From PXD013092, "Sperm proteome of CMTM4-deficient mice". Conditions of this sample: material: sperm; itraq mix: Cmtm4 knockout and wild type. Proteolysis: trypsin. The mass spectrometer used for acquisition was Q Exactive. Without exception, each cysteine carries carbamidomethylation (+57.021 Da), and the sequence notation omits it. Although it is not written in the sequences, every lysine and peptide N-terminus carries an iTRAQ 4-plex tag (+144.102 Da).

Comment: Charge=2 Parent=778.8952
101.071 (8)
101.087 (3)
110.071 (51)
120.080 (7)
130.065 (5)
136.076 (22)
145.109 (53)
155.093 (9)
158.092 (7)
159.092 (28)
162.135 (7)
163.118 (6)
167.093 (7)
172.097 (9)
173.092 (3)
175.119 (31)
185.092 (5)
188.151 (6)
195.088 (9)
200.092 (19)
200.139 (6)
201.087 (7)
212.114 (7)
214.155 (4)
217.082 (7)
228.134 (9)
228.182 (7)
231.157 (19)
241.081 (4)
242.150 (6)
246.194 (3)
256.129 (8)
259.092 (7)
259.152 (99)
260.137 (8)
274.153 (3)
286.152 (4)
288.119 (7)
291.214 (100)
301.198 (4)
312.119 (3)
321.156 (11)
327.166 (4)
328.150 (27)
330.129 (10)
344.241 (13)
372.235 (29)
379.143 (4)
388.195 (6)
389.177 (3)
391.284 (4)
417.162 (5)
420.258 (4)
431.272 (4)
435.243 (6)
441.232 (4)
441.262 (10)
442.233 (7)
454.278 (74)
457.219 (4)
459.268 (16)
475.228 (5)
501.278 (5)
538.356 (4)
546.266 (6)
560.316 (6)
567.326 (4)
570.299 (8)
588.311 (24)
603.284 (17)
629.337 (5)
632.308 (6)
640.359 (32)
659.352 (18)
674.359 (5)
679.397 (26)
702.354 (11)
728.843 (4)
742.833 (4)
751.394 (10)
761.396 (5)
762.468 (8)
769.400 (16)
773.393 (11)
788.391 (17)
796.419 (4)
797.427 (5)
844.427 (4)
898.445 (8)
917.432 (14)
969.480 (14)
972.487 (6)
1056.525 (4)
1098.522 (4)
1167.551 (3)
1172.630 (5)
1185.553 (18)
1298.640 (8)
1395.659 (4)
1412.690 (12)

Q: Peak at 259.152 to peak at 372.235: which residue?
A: Gap: 113.083 | Match: leucine or isoleucine (L/I) | Residue mass: 113.084

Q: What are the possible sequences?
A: {"NISEAEEWYK": "99%"}

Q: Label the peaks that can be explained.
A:
- 136.08: Imm-Y
- 145.11: intact tag
- 159.09: Imm-W
- 173.09: int EA-CO
- 201.09: int EA
- 217.08: int SE
- 231.16: a1
- 241.08: int EE-H2O
- 259.09: int EE
- 259.15: b1
- 288.12: int SEA
- 291.21: y1
- 312.12: int EAE-H2O
- 330.13: int EAE
- 344.24: a2
- 372.24: b2
- 417.16: int SEAE
- 431.27: a3
- 441.26: b3-H2O
- 454.28: y2
- 459.27: b3
- 560.32: a4
- 570.30: b4-H2O
- 588.31: b4
- 640.36: y3
- 659.35: b5
- 751.39: y4-H2O
- 769.40: y4
- 788.39: b6
- 898.45: y5
- 917.43: b7
- 969.48: y6
- 1098.52: y7
- 1167.55: y8-H2O
- 1185.55: y8
- 1298.64: y9

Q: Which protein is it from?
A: Desmin (Des, P31001), residues 287 to 296.

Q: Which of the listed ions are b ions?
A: b1, b2, b3, b4, b5, b6 and b7.

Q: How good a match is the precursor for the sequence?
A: The deviation from the calculated m/z of 778.8954 is -0.2 ppm.